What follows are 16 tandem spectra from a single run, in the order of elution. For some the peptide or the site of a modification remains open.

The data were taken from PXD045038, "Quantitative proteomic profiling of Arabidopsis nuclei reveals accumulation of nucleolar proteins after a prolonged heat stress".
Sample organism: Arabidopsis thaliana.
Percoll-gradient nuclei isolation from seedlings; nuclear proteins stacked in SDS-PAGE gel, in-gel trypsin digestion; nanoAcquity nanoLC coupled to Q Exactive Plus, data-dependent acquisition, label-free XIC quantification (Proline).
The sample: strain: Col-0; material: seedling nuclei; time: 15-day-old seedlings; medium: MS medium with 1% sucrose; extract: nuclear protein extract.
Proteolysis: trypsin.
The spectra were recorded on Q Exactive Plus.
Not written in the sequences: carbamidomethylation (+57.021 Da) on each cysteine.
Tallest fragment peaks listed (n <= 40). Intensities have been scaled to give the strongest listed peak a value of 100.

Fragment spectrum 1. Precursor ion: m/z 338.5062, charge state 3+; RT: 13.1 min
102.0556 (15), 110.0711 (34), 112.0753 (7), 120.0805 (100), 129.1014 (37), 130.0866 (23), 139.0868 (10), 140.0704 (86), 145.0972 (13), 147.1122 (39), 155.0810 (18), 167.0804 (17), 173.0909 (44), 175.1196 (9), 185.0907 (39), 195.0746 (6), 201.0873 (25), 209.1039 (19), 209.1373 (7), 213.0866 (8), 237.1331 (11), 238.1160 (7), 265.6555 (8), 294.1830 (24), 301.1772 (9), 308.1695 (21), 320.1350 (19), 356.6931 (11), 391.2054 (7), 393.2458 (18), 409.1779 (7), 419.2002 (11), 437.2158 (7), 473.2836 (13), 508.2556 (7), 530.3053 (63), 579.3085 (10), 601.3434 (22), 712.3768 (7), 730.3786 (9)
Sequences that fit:
- KKGQYDM(+15.99)K | 85%
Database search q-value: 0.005
Peak annotations:
129.10 b2++
130.09 y1-NH3
147.11 y1
409.18 y3

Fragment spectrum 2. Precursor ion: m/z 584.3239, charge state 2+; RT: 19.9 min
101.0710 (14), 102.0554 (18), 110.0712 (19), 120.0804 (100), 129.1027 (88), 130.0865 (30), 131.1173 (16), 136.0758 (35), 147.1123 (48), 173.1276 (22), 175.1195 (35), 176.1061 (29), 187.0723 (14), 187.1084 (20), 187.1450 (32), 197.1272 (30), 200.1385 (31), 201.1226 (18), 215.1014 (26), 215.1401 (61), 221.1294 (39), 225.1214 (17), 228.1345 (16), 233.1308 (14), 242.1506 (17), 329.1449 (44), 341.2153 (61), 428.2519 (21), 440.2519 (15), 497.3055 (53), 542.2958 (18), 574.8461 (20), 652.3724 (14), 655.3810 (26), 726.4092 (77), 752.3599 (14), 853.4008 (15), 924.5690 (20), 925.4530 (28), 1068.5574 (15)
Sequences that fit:
- VDNIAINSPPK | 99%
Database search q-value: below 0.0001
Peak annotations:
129.10 y1-H2O
130.09 y1-NH3
147.11 y1
187.11 a2
215.10 b2
329.14 b3
341.22 y3
428.25 y4
542.30 y5
655.38 y6
726.41 y7
1068.56 y10

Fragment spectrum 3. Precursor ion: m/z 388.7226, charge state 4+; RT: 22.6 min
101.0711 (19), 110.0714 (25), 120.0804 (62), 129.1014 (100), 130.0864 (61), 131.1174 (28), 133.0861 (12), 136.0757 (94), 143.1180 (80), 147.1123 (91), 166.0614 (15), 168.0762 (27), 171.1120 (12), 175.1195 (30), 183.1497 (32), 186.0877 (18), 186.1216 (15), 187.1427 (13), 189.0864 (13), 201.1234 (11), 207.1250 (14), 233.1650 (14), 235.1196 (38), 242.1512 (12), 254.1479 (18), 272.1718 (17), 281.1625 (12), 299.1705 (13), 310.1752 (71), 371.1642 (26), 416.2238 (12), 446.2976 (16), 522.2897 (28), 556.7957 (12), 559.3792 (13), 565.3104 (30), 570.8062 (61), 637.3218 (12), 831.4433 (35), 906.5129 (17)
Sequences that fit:
- IQGIPHLRPTEYK | 99%
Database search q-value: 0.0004
Peak annotations:
101.07 imm. Q
110.07 imm. H
129.10 y1-H2O
130.09 y1-NH3
136.08 imm. Y
143.12 GI-CO internal
147.11 y1
171.11 GI internal
186.09 QG internal
207.13 PH-CO internal
235.12 PH internal
242.15 b2
281.16 b3-H2O
299.17 b3
310.18 y2
522.29 y8++
570.81 y9++
637.32 y5
906.51 y7

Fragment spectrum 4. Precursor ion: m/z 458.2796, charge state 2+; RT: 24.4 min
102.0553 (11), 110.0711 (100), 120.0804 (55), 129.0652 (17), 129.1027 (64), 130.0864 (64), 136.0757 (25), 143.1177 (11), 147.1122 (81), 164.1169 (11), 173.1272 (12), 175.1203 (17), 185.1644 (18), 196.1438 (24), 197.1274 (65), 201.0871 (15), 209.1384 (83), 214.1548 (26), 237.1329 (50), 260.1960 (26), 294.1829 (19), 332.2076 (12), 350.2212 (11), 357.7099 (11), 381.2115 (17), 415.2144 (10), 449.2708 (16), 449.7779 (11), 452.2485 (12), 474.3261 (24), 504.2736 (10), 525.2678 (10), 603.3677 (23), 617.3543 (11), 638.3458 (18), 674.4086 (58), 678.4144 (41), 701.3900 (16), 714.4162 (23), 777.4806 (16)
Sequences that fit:
- QIAETLIK | 95%
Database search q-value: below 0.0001
Peak annotations:
102.06 imm. E
129.10 y1-H2O
130.09 y1-NH3
147.11 y1
214.15 a2
260.20 y2
415.21 IAET internal
449.27 precursor-H2O++
474.33 y4
525.27 b5-H2O
603.37 y5
638.35 b6-H2O
674.41 y6

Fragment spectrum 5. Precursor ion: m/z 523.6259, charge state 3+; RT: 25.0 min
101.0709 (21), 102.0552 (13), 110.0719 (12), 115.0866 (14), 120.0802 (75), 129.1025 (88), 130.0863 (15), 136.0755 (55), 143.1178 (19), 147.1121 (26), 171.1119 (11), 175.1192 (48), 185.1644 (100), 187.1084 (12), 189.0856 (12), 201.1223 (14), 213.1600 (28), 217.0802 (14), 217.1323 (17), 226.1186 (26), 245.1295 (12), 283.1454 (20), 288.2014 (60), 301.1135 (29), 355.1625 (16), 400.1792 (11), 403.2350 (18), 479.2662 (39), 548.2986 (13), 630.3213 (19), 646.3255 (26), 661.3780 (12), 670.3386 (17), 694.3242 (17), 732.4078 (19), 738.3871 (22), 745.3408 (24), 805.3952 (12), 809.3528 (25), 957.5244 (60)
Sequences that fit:
- IVQGDVPQALMNRK | 90%
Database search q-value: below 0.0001
Peak annotations:
101.07 imm. Q
129.10 y1-H2O
130.09 y1-NH3
147.11 y1
185.16 a2
213.16 b2
301.11 QGD internal
400.18 VQGD internal
479.27 y8++
548.30 y4
661.38 y5
670.34 y12-NH3++
732.41 y6
957.52 y8

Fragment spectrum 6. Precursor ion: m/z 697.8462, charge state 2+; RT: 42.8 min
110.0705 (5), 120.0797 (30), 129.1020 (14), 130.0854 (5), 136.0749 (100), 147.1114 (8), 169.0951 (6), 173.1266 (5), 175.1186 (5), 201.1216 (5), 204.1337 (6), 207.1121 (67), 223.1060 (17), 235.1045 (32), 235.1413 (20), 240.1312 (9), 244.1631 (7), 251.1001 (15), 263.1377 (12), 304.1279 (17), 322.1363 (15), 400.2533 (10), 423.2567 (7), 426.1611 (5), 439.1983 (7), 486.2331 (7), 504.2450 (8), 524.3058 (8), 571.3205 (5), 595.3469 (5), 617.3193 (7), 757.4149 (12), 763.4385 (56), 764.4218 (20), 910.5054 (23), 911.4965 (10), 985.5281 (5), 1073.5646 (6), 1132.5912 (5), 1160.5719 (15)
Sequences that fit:
- AYSYFPAATYLK | 90%
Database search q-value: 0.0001
Peak annotations:
120.08 imm. F
129.10 y1-H2O
130.09 y1-NH3
136.07 imm. Y
147.11 y1
169.10 PA internal
207.11 a2
223.11 YS-CO internal
235.10 b2
240.13 PAA internal
251.10 YS internal
304.13 b3-H2O
322.14 b3
423.26 y3
504.25 PAATY internal
524.31 y4
595.35 y5
763.44 y7
910.51 y8
1073.56 y9

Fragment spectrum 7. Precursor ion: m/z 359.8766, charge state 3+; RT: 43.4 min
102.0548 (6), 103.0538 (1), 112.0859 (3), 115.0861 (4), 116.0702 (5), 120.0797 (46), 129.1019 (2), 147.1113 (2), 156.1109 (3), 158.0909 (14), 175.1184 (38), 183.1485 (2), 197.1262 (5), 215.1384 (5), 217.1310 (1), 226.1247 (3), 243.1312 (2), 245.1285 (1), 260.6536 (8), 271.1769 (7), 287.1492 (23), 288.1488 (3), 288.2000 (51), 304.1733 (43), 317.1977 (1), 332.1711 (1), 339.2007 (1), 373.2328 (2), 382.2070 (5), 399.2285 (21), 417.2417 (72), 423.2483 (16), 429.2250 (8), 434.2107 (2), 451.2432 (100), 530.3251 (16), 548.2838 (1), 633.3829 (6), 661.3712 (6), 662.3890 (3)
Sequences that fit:
- FRFPLELR | 99%
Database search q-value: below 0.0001
Peak annotations:
102.05 imm. E
112.09 imm. R-NH3
120.08 imm. F
158.09 y1-NH3
175.12 y1
215.14 LE-CO internal
217.13 FP-CO internal
226.12 b3++
243.13 LE internal
245.13 FP internal
271.18 y2-NH3
287.15 b2-NH3
288.20 y2
304.17 b2
399.23 y3-H2O
417.24 y3
423.25 a3
434.21 b3-NH3
451.24 b3
530.33 y4
633.38 a5
661.37 b5

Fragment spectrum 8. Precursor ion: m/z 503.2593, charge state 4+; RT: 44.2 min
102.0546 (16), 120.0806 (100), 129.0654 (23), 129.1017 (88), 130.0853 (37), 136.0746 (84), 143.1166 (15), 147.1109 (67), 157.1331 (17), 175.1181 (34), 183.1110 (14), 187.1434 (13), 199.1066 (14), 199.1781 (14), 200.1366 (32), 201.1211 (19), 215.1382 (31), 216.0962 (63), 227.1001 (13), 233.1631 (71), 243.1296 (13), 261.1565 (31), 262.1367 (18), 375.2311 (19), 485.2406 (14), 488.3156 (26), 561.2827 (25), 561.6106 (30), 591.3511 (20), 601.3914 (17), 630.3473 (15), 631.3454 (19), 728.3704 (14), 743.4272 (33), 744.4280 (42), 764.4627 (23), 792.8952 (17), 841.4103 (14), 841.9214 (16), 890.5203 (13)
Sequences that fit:
- TNLPEDLKERFEEYVK | 90%
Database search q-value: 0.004
Peak annotations:
102.05 imm. E
120.08 imm. F
129.10 y1-H2O
130.09 y1-NH3
136.07 imm. Y
147.11 y1
216.10 b2
561.28 y13+++
728.37 y11++
792.90 y12++
841.41 y13++

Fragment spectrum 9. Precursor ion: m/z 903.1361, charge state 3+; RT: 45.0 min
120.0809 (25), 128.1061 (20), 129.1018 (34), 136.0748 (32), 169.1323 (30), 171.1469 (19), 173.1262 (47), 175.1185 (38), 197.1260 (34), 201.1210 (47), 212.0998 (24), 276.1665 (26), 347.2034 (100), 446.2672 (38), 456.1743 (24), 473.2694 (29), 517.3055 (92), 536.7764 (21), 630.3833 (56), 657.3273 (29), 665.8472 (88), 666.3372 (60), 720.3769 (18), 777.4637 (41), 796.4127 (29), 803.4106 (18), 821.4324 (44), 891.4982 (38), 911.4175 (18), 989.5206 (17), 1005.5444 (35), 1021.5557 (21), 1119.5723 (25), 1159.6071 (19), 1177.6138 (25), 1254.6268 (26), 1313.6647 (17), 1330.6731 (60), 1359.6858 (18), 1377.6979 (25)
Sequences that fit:
- VTPPGLHAFTPATSPNNNNFIAVATR | 99%
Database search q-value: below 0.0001
Peak annotations:
120.08 imm. F
173.13 a2
175.12 y1
201.12 b2
212.10 PN internal
276.17 y2
347.20 y3
446.27 y4
517.31 y5
630.38 y6
657.33 y12-NH3++
665.85 y12++
777.46 y7
891.50 y8
1005.54 y9
1021.56 b10
1119.57 y10
1313.66 y12-NH3
1330.67 y12
1359.69 b14-H2O
1377.70 b14

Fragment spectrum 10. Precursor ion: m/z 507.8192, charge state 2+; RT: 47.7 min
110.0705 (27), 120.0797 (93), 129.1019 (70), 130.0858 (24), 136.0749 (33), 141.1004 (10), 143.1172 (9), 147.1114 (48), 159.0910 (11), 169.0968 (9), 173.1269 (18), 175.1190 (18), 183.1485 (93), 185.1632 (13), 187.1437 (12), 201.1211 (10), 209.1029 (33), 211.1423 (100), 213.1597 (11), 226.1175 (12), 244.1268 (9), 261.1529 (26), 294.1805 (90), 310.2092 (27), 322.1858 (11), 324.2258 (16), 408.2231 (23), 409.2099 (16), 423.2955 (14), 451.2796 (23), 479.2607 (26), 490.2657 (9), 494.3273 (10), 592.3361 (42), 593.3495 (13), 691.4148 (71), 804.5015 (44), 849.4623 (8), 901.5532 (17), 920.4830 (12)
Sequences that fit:
- LPLVLAFNK | 99%
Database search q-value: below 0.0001
Peak annotations:
120.08 imm. F
129.10 y1-H2O
130.09 y1-NH3
147.11 y1
183.15 a2
185.16 LV-CO internal
211.14 b2
213.16 LV internal
244.13 y2-NH3
261.15 y2
310.21 PLV internal
324.23 b3
408.22 y3
423.30 b4
451.28 y8++
479.26 y4
592.34 y5
691.41 y6
804.50 y7
901.55 y8

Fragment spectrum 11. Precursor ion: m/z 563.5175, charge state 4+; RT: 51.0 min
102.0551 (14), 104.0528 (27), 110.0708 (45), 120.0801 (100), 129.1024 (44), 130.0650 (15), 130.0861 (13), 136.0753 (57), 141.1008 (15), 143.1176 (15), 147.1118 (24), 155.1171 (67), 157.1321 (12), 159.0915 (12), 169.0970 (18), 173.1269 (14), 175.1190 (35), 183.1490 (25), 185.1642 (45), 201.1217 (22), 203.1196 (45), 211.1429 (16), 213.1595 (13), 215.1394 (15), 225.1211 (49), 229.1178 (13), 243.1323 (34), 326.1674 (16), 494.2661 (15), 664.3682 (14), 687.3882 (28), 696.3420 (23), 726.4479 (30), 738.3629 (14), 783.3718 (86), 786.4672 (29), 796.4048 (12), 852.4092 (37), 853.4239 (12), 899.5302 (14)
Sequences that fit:
- VMFDFHSMGLPHGVSDAFTR | 60%
Peak annotations:
104.05 imm. M
110.07 imm. H
120.08 imm. F
175.12 y1
203.12 a2
494.27 y4
696.34 y6
852.41 y8

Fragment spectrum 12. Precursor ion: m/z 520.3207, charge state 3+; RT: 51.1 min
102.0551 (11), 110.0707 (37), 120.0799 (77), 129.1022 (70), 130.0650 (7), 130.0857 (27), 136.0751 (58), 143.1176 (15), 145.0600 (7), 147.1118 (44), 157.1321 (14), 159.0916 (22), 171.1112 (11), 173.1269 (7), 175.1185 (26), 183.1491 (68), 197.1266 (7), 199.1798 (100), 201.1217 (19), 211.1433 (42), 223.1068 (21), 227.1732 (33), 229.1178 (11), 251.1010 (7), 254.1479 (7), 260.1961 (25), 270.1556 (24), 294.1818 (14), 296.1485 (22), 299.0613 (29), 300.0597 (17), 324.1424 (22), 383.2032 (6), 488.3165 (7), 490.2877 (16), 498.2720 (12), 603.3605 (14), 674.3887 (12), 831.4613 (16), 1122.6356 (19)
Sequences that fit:
- ILPIYKEVITELK | 99%
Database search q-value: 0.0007
Peak annotations:
102.06 imm. E
129.10 y1-H2O
130.09 y1-NH3
136.08 imm. Y
147.11 y1
199.18 a2
227.17 b2
260.20 y2
490.29 y4
603.36 y5
831.46 y7
1122.64 y9

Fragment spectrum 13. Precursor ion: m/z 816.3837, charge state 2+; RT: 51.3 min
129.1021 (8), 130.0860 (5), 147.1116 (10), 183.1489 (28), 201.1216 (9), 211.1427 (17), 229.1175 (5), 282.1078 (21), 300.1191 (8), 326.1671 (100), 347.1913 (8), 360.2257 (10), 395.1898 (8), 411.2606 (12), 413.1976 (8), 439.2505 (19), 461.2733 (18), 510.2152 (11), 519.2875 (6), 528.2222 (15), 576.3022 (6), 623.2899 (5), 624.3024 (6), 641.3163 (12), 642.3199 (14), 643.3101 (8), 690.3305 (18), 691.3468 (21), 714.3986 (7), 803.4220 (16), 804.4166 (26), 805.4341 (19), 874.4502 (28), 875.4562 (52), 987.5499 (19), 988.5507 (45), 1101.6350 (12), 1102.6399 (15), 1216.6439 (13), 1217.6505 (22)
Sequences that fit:
- LSGSEFDSFMAIAEK | 60%
Peak annotations:
129.10 y1-H2O
130.09 y1-NH3
147.11 y1
201.12 b2
347.19 y3

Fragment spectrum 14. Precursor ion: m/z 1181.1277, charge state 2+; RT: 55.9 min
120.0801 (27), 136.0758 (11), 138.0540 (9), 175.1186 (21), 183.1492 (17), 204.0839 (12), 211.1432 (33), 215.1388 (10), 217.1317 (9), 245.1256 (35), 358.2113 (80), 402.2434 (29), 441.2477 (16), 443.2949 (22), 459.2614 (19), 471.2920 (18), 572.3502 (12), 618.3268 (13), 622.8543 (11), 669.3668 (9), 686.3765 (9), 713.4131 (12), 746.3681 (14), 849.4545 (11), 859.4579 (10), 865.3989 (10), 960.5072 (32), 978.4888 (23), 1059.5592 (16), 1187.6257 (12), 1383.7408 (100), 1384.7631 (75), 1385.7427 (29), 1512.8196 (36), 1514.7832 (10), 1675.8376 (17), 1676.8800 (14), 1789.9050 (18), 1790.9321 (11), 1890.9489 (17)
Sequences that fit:
- LPFITNYEPVQVTLQTDQVR | 99%
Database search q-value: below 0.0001
Peak annotations:
120.08 imm. F
136.08 imm. Y
175.12 y1
183.15 a2
211.14 b2
215.14 IT internal
217.13 PF-CO internal
245.13 PF internal
358.21 b3
402.24 y3
459.26 PFIT internal
471.29 b4
572.35 b5
618.33 y5
669.37 b6-NH3
686.38 b6
746.37 y6
849.45 b7
859.46 y7
960.51 y8
978.49 b8
1059.56 y9
1187.63 y10
1383.74 y12
1512.82 y13
1675.84 y14
1789.91 y15
1890.95 y16

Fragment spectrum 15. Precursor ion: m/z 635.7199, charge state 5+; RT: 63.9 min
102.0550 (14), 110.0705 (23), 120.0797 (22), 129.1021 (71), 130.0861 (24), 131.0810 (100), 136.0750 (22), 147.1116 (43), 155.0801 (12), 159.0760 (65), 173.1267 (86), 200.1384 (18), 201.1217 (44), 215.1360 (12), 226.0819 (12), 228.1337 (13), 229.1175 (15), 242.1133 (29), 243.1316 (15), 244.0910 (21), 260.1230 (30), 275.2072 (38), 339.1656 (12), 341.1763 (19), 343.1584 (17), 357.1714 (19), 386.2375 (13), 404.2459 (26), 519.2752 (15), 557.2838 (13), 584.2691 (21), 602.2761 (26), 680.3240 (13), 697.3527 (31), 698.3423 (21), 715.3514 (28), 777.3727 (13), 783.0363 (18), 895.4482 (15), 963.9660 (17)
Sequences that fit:
- SATVENLIEAGYHSWSNLLLRGEDDEKK | 90%
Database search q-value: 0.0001
Peak annotations:
102.06 imm. E
110.07 imm. H
129.10 y1-H2O
130.09 y1-NH3
131.08 a2
136.08 imm. Y
147.11 y1
159.08 b2
173.13 TV-CO internal
200.14 NL-CO internal
201.12 TV internal
215.14 IE-CO internal
226.08 EN-H2O internal
228.13 NL internal
229.12 VE internal
242.11 b3-H2O
243.13 IE internal
244.09 EN internal
260.12 b3
275.21 y2
341.18 b4-H2O
343.16 VEN internal
386.24 y3-H2O
404.25 y3
519.28 y4
584.27 b6-H2O
602.28 b6
697.35 y17+++
698.34 b7-NH3
715.35 b7
783.04 y20+++
895.45 y15++

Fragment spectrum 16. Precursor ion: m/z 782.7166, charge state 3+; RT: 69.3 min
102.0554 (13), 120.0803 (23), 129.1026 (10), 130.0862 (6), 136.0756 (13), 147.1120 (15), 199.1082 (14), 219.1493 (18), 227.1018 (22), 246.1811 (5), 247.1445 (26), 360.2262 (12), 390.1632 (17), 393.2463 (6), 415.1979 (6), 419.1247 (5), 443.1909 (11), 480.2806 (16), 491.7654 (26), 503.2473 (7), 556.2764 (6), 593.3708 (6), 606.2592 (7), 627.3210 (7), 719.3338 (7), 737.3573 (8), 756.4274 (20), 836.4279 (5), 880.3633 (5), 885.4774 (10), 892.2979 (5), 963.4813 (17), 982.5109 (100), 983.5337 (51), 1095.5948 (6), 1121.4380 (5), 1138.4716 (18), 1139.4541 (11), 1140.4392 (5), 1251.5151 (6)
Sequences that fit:
- VFIMDNCEELIPEYLSFVK | 99%
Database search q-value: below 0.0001
Peak annotations:
102.06 imm. E
120.08 imm. F
129.10 y1-H2O
130.09 y1-NH3
136.08 imm. Y
147.11 y1
199.11 PE-CO internal
219.15 a2
227.10 PE internal
246.18 y2
247.14 b2
360.23 b3
390.16 PEY internal
393.25 y3
419.12 CEE internal
480.28 y4
491.77 y8++
503.25 IPEY internal
593.37 y5
756.43 y6
880.36 b7
885.48 y7
982.51 y8
1095.59 y9
1121.44 b9-NH3
1138.47 b9
1251.52 b10